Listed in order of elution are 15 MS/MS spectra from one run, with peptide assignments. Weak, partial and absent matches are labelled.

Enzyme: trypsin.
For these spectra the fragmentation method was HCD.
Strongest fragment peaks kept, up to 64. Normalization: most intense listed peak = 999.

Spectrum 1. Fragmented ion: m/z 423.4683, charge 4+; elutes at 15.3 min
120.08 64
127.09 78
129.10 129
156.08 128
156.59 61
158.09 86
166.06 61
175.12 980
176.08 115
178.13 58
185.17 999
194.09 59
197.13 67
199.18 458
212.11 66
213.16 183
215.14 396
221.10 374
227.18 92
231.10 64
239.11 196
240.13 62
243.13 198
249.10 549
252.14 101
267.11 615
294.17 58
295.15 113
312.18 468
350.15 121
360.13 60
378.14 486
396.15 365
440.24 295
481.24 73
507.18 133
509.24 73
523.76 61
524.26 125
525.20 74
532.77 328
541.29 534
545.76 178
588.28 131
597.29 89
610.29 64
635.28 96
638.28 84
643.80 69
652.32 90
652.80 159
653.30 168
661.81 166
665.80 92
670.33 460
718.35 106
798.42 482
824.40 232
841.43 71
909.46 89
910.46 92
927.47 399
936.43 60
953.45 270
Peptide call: VLLEEH[+57.0215]DKETQHR
Match confidence: speculative
Other possibilities: VLLEEHD[+57.0215]KETQHR (speculative); VLLEEHDK[+57.0215]ETQHR (speculative); VLLEE[+57.0215]HDKETQHR (speculative)
What each peak is (first sequence):
156.59 → y2++
158.09 → y1-NH3
175.12 → y1
185.17 → a2
199.18 → internal LL-CO
212.11 → y3-NH3++
213.16 → b2
215.14 → internal LE-CO
227.18 → internal LL
231.10 → internal ET
243.13 → internal LE
294.17 → y2-H2O
295.15 → y2-NH3
312.18 → y2
440.24 → y3
524.26 → y4-NH3
541.29 → y4
545.76 → y8-NH3++
652.32 → y5-H2O
653.30 → y5-NH3
670.33 → y5
798.42 → y6

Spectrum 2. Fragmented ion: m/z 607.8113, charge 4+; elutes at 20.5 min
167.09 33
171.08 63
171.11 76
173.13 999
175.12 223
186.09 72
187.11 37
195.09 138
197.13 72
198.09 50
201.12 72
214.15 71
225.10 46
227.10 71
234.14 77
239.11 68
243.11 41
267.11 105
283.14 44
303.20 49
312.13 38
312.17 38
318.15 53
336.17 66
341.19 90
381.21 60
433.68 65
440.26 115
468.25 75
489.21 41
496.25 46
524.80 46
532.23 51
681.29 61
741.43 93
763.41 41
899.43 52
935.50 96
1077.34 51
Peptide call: SLPTHESEANQSVIGHSTIHGVK
Match confidence: good
Intensity explained: 67%; Stretches of unproven order: S1-L2, P3-V13, G15-H16, S17-I19, G21-K23
What each peak is:
167.09 → internal GH-CO
171.11 → internal IG
173.13 → a2
186.09 → internal AN
187.11 → internal SV
195.09 → internal GH
201.12 → b2
225.10 → internal HS
239.11 → internal TH
243.11 → internal NQ
267.11 → internal HE
303.20 → y3
318.15 → internal PTH-H2O
336.17 → internal PTH
381.21 → b4-H2O
440.26 → y4
468.25 → y9++
524.80 → y10++
681.29 → internal PTHESE
741.43 → y7
935.50 → y9

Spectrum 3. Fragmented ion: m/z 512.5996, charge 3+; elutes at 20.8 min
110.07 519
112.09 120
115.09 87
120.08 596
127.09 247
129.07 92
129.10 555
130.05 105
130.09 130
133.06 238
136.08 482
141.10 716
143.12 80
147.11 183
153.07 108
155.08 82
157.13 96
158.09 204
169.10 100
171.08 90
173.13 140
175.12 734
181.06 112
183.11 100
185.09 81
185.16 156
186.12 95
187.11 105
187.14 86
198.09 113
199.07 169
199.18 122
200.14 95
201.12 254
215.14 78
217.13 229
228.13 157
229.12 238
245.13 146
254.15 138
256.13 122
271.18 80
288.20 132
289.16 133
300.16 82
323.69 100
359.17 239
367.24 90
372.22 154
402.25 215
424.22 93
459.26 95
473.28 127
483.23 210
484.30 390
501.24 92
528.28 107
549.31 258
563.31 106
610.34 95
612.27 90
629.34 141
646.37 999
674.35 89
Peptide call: [+57.0215]-KSVSSQSEPFNLR
Match confidence: tentative
Other possibilities: K[+57.0215]SVSSQSEPFNLR (speculative)
What each peak is (first sequence):
112.09 → immonium R-NH3
120.08 → immonium F
158.09 → y1-NH3
175.12 → y1
186.12 → b1
256.13 → b2-NH3
271.18 → y2-NH3
288.20 → y2
323.69 → y5++
359.17 → internal PFN
372.22 → b3
402.25 → y3
528.28 → b5-H2O
549.31 → y4
629.34 → y5-NH3
646.37 → y5
674.35 → b6

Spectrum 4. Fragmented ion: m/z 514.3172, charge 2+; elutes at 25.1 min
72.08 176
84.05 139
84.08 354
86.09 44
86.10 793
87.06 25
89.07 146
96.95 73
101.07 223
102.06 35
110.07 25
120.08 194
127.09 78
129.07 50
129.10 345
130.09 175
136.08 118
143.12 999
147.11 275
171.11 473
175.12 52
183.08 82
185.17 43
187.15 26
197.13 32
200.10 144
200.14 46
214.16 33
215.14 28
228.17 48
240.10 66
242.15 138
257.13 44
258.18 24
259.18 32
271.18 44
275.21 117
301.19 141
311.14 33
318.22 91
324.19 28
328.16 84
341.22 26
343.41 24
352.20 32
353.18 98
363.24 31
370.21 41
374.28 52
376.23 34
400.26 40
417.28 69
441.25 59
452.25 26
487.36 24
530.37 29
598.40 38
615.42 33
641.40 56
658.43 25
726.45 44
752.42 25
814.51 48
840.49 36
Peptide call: GLAQQLVK[+43.0058]K
Match confidence: good
Intensity explained: 74%; Stretches of unproven order: G1-L2
What each peak is:
72.08 → immonium V
84.05 → immonium Q-NH3
84.08 → immonium K-NH3
86.10 → immonium L/I
101.07 → immonium Q
129.10 → y1-H2O
130.09 → y1-NH3
143.12 → a2
147.11 → y1
171.11 → b2
200.10 → internal AQ
214.16 → a3
242.15 → b3
257.13 → internal QQ
271.18 → internal VK[+43.0058]
301.19 → y2-NH3
318.22 → y2
328.16 → internal AQQ
352.20 → b4-H2O
353.18 → b4-NH3
370.21 → b4
400.26 → y3-NH3
417.28 → y3
441.25 → internal LAQQ
530.37 → y4
641.40 → y5-NH3
658.43 → y5
840.49 → y7-NH3

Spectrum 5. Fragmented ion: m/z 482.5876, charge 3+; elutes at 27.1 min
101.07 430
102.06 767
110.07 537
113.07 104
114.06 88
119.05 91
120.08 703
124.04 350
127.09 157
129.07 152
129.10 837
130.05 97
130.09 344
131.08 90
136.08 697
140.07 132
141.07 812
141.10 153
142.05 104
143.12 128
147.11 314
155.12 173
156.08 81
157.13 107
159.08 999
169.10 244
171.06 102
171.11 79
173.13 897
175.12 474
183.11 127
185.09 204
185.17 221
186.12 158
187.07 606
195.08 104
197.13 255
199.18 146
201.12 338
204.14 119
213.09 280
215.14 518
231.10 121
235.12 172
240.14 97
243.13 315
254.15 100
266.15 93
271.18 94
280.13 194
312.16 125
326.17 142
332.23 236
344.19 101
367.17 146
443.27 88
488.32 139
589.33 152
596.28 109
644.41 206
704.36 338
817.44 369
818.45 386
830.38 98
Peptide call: GELETVLDEQK[+57.0215]K
Match confidence: fair
What each peak is:
101.07 → immonium Q
102.06 → immonium E
129.10 → y1-H2O
130.09 → y1-NH3
147.11 → y1
159.08 → a2
187.07 → b2
332.23 → y2
443.27 → y3-NH3
589.33 → y4
704.36 → y5
817.44 → y6

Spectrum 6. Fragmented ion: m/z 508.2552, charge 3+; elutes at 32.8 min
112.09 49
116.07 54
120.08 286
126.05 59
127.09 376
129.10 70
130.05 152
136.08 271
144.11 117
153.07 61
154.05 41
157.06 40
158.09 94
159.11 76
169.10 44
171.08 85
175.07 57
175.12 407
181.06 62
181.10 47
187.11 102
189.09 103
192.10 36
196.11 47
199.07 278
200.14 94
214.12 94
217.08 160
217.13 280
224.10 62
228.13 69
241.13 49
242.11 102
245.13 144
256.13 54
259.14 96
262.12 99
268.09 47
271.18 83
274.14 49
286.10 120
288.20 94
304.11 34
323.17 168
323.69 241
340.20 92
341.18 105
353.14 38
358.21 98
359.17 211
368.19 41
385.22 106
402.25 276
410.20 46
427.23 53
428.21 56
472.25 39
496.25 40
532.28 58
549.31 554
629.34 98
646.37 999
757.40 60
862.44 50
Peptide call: [+43.0058]-KSVSSESEPFNLR
Match confidence: fair
Other possibilities: K[+43.0058]SVSSESEPFNLR (speculative)
What each peak is (first sequence):
112.09 → immonium R-NH3
120.08 → immonium F
144.11 → a1
157.06 → internal SS-H2O
158.09 → y1-NH3
159.11 → internal SV-CO
169.10 → internal SV-H2O
175.07 → internal SS
175.12 → y1
187.11 → internal SV
189.09 → internal SE-CO
199.07 → internal SE-H2O
200.14 → internal NL-CO
214.12 → b4-H2O++
217.08 → internal SE
217.13 → internal PF-CO
228.13 → internal NL
241.13 → b2-H2O
242.11 → b2-NH3
245.13 → internal PF
256.13 → internal SVS-H2O
259.14 → b2
262.12 → internal FN
271.18 → y2-NH3
274.14 → internal SVS
286.10 → internal SSE-H2O
288.20 → y2
304.11 → internal SSE
323.69 → y5++
340.20 → b3-H2O
341.18 → b3-NH3
358.21 → b3
359.17 → internal PFN
385.22 → y3-NH3
402.25 → y3
427.23 → b4-H2O
428.21 → b4-NH3
472.25 → internal PFNL
496.25 → y8++
532.28 → y4-NH3
549.31 → y4
629.34 → y5-NH3
646.37 → y5
757.40 → y6-H2O
862.44 → y7

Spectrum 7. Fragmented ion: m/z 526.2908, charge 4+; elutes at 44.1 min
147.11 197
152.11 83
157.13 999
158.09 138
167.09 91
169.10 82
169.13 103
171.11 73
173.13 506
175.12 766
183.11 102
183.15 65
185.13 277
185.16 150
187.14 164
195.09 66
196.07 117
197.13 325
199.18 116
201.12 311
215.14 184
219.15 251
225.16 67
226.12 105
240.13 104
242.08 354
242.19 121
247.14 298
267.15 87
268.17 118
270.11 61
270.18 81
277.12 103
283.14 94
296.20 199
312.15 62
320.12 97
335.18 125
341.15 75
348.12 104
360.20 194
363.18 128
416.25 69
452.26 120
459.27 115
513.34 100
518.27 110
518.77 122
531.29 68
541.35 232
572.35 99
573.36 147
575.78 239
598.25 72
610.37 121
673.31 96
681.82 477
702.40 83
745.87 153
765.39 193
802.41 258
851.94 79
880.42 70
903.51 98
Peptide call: AILTVLKPDDRNSFNLER as its M+1 isotope
Match confidence: tentative
Other possibilities: AILTVLKPN[+0.9840]DRNSFNIER as its M+1 isotope (speculative); AILTVLKPNDRDSFNLER as its M+1 isotope (speculative); AILTVLKPNDRN[+0.9840]SFNIER as its M+1 isotope (speculative)
What each peak is (first sequence):
157.13 → a2
158.09 → y1-NH3
175.12 → y1
185.13 → b2
518.27 → y8++
531.29 → y4
575.78 → y9++
598.25 → internal PDDRN
673.31 → y11-NH3++
681.82 → y11++
745.87 → y12++
765.39 → y6
802.41 → y13++
851.94 → y14++

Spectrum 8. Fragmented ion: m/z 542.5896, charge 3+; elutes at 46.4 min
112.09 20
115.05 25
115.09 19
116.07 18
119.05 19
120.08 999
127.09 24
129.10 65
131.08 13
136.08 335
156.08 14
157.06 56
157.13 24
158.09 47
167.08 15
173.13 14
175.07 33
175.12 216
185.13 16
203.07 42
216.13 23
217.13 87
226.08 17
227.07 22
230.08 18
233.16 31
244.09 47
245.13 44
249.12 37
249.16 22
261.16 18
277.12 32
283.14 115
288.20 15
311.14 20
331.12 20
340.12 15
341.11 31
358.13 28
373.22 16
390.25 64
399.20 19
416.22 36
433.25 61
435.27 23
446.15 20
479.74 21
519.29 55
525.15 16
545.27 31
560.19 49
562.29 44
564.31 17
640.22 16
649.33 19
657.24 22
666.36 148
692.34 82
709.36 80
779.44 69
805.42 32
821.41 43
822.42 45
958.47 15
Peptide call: SDQDNPFIFESK[+43.0058]R
Match confidence: good
Intensity explained: 59%; Stretches of unproven order: S1-D2, P6-I8, S11-K12
What each peak is:
112.09 → immonium R-NH3
120.08 → immonium F
158.09 → y1-NH3
175.07 → a2
175.12 → y1
203.07 → b2
217.13 → internal PF-CO
230.08 → internal DN
233.16 → internal FI-CO
244.09 → internal DQ
245.13 → internal PF
249.12 → internal FE-CO
261.16 → internal FI
277.12 → internal FE
331.12 → b3
358.13 → internal QDN
416.22 → y3-NH3
433.25 → y3
446.15 → b4
545.27 → y4-NH3
560.19 → b5
562.29 → y4
640.22 → b6-NH3
692.34 → y5-NH3
709.36 → y5
805.42 → y6-NH3

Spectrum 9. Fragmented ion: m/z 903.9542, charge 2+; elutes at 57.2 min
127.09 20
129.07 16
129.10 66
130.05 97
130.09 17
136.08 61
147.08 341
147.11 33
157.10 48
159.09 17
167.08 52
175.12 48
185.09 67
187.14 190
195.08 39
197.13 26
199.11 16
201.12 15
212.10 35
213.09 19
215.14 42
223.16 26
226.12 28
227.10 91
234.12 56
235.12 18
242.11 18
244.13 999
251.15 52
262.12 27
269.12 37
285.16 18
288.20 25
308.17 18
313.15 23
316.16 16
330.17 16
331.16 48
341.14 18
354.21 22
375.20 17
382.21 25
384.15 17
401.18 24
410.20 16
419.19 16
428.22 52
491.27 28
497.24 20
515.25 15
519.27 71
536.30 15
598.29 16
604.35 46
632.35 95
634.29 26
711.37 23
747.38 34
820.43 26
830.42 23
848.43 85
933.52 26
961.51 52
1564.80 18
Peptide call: TIDPNGLHLPSFSPSPQ
Match confidence: firm
Intensity explained: 80%; Stretches of unproven order: T1-I2, P4-G6, P10-F12
What each peak is:
129.07 → y1-H2O
130.05 → y1-NH3
147.08 → y1
157.10 → internal PS-CO
167.08 → internal PS-H2O
185.09 → internal PS
187.14 → a2
197.13 → b2-H2O
212.10 → internal PN
213.09 → internal DP
215.14 → b2
223.16 → internal LH-CO
226.12 → y2-H2O
227.10 → y2-NH3
244.13 → y2
251.15 → internal LH
269.12 → internal PNG
285.16 → internal NGL
308.17 → internal GLH
313.15 → y3-H2O
330.17 → b3
331.16 → y3
382.21 → internal PNGL
384.15 → internal DPNG
410.20 → y4-H2O
419.19 → internal PSFS
428.22 → y4
497.24 → y5-H2O
515.25 → y5
519.27 → internal PNGLH
598.29 → b6
632.35 → internal PNGLHL
711.37 → b7
820.43 → a8
830.42 → b8-H2O
848.43 → b8
933.52 → a9
961.51 → b9

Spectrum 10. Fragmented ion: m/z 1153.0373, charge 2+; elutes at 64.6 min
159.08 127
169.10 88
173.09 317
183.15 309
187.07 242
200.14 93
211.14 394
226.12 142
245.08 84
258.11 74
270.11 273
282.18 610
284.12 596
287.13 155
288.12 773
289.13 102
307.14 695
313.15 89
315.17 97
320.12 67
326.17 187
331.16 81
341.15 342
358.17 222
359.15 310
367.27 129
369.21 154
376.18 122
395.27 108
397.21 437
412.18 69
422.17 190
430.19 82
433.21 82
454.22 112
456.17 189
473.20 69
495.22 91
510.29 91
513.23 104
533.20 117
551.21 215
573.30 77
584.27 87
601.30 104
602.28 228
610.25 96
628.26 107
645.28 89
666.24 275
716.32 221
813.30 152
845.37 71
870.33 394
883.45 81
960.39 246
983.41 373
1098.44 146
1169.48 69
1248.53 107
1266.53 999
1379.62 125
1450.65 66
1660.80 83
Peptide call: TADAK[+43.0058]DPLAIPADLGFDEDC[+57.0215]K
Match confidence: good
Intensity explained: 79%; Stretches of unproven order: T1-A2, K5-D6, P7-L8, C20-K21
What each peak is:
159.08 → internal AD-CO
169.10 → internal PA
173.09 → b2
183.15 → internal PL-CO
187.07 → internal AD
211.14 → internal PL
245.08 → internal DE
258.11 → internal ADA
270.11 → b3-H2O
282.18 → internal PLA
284.12 → internal PAD
287.13 → internal K[+43.0058]D
288.12 → b3
307.14 → y2
320.12 → internal GFD
326.17 → internal DPL
331.16 → a4
341.15 → b4-H2O
358.17 → internal DAK[+43.0058]
359.15 → b4
395.27 → internal PLAI
397.21 → internal DPLA
422.17 → y3
433.21 → internal DLGF
473.20 → internal DAK[+43.0058]D
513.23 → b5-NH3
533.20 → y4-H2O
551.21 → y4
601.30 → internal PADLGF
628.26 → b6-NH3
645.28 → b6
666.24 → y5
813.30 → y6
870.33 → y7
983.41 → y8
1098.44 → y9
1169.48 → y10
1248.53 → y11-H2O
1266.53 → y11
1379.62 → y12
1450.65 → y13
1660.80 → y15

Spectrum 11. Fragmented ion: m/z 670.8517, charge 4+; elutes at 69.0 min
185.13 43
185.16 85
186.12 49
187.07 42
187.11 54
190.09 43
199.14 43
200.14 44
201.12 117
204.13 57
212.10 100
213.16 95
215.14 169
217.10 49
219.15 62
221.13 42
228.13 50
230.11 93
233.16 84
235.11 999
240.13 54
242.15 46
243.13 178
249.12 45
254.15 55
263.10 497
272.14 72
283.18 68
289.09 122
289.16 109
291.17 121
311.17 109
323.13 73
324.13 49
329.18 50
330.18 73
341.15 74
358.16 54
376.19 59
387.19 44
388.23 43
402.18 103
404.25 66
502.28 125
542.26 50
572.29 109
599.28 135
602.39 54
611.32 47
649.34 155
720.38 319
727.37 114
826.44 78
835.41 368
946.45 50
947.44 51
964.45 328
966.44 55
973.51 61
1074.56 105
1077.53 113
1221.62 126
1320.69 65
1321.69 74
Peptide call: AVC[+71.0371]NLFALEGATVVFTFVKGHEEK
Match confidence: speculative
What each peak is:
243.13 → y6+++
387.19 → y3-H2O
542.26 → y4
572.29 → b5
599.28 → y5
611.32 → y10++
727.37 → y6
826.44 → y7
973.51 → y8
1074.56 → y9
1221.62 → y10
1320.69 → y11
1321.69 → y11 13C

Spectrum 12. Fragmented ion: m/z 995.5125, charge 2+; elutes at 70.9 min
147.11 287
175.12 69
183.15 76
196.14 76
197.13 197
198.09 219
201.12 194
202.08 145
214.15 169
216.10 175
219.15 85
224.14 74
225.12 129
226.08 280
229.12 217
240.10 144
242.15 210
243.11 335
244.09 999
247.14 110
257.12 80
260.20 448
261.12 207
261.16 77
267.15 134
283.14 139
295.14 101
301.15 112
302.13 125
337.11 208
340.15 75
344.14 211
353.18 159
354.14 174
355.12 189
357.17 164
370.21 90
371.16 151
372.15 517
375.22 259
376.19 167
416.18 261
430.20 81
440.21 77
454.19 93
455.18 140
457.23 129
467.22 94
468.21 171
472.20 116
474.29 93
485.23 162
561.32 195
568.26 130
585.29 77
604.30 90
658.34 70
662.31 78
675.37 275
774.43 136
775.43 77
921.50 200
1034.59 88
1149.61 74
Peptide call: NQQ[+0.9840]LQDLDLFVNSVDLK
Match confidence: speculative
Other possibilities: N[+0.9840]QQLQDLDLFVNSVDLK (speculative); N[+0.9840]QQLQDLDIFVNSVDIK (speculative); NQ[+0.9840]QLQDLDLFVNSVDLK (speculative)
What each peak is (first sequence):
147.11 → y1
226.08 → b2-NH3
243.11 → b2
260.20 → y2
283.14 → internal VNS-H2O
301.15 → internal VNS
302.13 → internal SVD
344.14 → internal DLD
354.14 → b3-H2O
355.12 → b3-NH3
357.17 → internal LQD
372.15 → b3
375.22 → y3
376.19 → internal DLF
416.18 → internal NSVD
457.23 → internal DLDL
467.22 → b4-H2O
468.21 → b4-NH3
472.20 → internal QDLD
474.29 → y4
485.23 → b4
561.32 → y5
658.34 → y6-NH3
675.37 → y6
774.43 → y7
921.50 → y8
1034.59 → y9
1149.61 → y10

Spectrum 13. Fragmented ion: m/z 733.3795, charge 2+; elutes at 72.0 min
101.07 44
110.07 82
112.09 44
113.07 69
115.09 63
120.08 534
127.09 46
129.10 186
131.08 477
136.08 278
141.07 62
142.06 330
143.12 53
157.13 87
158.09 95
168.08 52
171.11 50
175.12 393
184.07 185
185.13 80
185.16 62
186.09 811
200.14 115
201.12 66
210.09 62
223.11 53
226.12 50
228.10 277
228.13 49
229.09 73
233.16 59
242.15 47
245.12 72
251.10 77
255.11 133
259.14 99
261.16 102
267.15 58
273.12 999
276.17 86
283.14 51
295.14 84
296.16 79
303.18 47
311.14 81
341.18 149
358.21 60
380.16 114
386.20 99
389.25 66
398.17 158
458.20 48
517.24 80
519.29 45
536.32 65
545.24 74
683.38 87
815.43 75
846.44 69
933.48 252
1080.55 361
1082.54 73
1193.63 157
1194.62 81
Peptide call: [+57.0215]-TNIFSYFFLTR
Match confidence: fair
What each peak is:
112.09 → immonium R-NH3
120.08 → immonium F
131.08 → a1
136.08 → immonium Y
158.09 → y1-NH3
175.12 → y1
200.14 → internal NI-CO
223.11 → internal SY-CO
228.13 → internal NI
233.16 → internal IF-CO
245.12 → a2
251.10 → internal SY
255.11 → b2-H2O
259.14 → y2-NH3
261.16 → internal IF
267.15 → internal FF-CO
273.12 → b2
276.17 → y2
283.14 → internal YF-CO
295.14 → internal FF
311.14 → internal YF
358.21 → a3
380.16 → internal FSY-H2O
386.20 → b3
389.25 → y3
398.17 → internal FSY
458.20 → internal YFF
519.29 → y4-NH3
536.32 → y4
545.24 → internal FSYF
683.38 → y5
846.44 → y6
933.48 → y7
1080.55 → y8
1193.63 → y9

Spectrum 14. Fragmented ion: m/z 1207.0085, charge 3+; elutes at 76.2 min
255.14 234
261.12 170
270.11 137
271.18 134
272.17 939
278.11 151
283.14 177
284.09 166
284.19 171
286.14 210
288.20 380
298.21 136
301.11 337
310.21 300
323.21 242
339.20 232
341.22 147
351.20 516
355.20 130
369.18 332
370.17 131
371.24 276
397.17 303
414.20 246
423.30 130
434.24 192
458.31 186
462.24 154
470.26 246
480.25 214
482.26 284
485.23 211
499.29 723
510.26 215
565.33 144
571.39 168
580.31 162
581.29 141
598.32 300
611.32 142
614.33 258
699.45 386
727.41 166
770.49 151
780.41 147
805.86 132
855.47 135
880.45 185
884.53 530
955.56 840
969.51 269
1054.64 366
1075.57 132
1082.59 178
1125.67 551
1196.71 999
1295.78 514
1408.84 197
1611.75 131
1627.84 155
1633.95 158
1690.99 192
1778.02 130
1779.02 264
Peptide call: GILGFEYGIVQAPLGPDISGPQLVAAVANAGALGLLR as its M+1 isotope
Match confidence: firm
Intensity explained: 46%; Stretches of unproven order: G1-L3, F5-I18, P21-Q22, G31-A32, G34-L35, L36-R37
What each peak is:
270.11 → internal GPD
271.18 → y2-NH3
283.14 → internal GPQ
284.19 → b3
288.20 → y2
323.21 → b4-H2O
339.20 → internal PQL
341.22 → b4
355.20 → internal ISGP
370.17 → internal SGPQ
458.31 → y4
480.25 → internal PLGPD
571.39 → y5
699.45 → y7
770.49 → y8
884.53 → y9
955.56 → y10
1054.64 → y11
1125.67 → y12
1196.71 → y13
1295.78 → y14
1408.84 → y15
1633.95 → y17
1690.99 → y18
1778.02 → y19
1779.02 → y19 13C

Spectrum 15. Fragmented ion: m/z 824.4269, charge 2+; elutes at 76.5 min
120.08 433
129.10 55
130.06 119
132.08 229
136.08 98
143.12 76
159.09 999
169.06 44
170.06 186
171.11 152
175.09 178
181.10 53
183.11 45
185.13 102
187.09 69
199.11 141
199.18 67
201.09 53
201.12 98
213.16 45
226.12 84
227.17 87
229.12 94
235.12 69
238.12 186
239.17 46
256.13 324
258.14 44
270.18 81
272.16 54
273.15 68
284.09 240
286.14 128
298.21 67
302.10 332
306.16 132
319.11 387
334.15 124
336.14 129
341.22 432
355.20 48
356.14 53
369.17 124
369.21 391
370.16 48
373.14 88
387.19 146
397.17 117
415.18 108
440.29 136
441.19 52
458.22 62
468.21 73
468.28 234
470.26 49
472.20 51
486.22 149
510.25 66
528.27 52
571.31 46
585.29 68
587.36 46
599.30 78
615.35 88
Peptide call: EGDIIAVPTGIVFWM
Match confidence: fair
What each peak is:
120.08 → immonium F
159.09 → immonium W
169.06 → b2-H2O
238.12 → internal PTG-H2O
256.13 → internal PTG
270.18 → internal GIV
272.16 → internal TGI
284.09 → b3-H2O
286.14 → internal GDI
298.21 → internal IIA
302.10 → b3
336.14 → y2
355.20 → internal VPTG
369.21 → internal AVPT
387.19 → a4
397.17 → b4-H2O
415.18 → b4
468.28 → internal PTGIV
510.25 → b5-H2O
528.27 → b5
599.30 → b6
615.35 → internal PTGIVF